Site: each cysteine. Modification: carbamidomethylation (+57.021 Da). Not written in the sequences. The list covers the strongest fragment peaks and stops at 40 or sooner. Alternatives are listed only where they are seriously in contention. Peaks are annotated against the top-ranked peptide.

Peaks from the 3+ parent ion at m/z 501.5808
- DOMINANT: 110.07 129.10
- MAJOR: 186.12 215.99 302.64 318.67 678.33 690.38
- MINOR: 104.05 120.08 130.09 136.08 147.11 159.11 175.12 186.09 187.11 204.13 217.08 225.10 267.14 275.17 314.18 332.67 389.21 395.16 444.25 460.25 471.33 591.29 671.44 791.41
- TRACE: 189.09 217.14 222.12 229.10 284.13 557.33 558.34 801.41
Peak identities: 110.07 [immonium H] | 129.10 [y1-H2O] | 678.33 [y7] | 186.12 [y2-H2O] | 275.17 [y3] | 460.25 [y5] | 225.10 [b2] | 204.13 [y2] | 104.05 [immonium M] | 147.11 [y1] | 186.09 [internal AN] | 130.09 [y1-NH3] | 791.41 [y8] | 389.21 [y4] | 591.29 [y6] | 187.11 [y2-NH3] | 229.10 [internal PM]
Best candidate: HSKPMMLSMANAGK, firm
Mass error: +0.1 ppm; Share of listed intensity explained: 58%; Protein: Peptidyl-prolyl cis-trans isomerase (EmuJ_000920600, A0A068YAK8); Position in protein: 89-102; Measured neutral mass: 1501.721 Da; Residues whose order the peaks leave open: H1-S2, K3-M6

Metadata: organism=Echinococcus multilocularis. Experimental condition: material: metacestode vesicle tissue; method: nanoLC C18, Q Exactive, data-dependent label-free. The sample was digested using trypsin. For these spectra the fragmentation method was HCD.